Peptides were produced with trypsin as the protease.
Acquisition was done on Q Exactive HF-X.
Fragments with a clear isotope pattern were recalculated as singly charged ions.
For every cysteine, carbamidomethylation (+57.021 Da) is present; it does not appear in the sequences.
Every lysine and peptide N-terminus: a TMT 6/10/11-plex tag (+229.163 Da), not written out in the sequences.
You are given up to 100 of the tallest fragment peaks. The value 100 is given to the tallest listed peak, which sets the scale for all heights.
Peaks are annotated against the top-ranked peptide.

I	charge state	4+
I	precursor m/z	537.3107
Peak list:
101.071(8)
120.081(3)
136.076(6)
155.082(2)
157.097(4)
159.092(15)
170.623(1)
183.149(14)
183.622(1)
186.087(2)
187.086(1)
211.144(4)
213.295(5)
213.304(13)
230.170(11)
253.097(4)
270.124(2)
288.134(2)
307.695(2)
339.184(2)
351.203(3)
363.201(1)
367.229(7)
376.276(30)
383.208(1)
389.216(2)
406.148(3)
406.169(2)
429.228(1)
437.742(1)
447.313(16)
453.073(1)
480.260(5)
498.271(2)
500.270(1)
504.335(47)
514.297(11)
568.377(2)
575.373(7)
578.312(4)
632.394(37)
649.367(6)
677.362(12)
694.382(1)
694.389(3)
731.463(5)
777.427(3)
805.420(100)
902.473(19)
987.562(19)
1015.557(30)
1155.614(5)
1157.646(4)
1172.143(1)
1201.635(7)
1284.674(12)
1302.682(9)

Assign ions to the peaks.
376.276 is y1 +K, 447.313 is y2 +A, 504.335 is y3 +G, 575.373 is y4 +A, 632.394 is y5 +G, 731.463 is y6 +V, 367.229 is b1 +H, 514.297 is b2 +F, 677.362 is b3 +Y, 339.184 is b3^2, 805.420 is b4 +Q, 902.473 is b5 +P, 1015.557 is b6 +I, 1201.635 is b7 +W, 1302.682 is b8 +T, 1284.674 is b8-18, 777.427 is b11-18^2, 649.367 is a3, 987.562 is a6, 157.097 is VG internal, 183.149 is PI-28 internal, 186.087 is GAG internal, 211.144 is PI internal, 270.124 is WT-18 internal, 288.134 is WT internal, 498.271 is PIWT internal, 101.071 is immonium Q, 120.081 is immonium F, 136.076 is immonium Y, 159.092 is immonium W, 230.170 is tag ion

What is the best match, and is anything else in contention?
HFYQPIWTLVGAGAK
Assignment confidence: 0.99

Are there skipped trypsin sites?
No missed cleavages.

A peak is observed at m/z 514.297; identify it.
m/z: 514.297 | Ion: b2 | Description: the first 2 residues (HF), charge 1+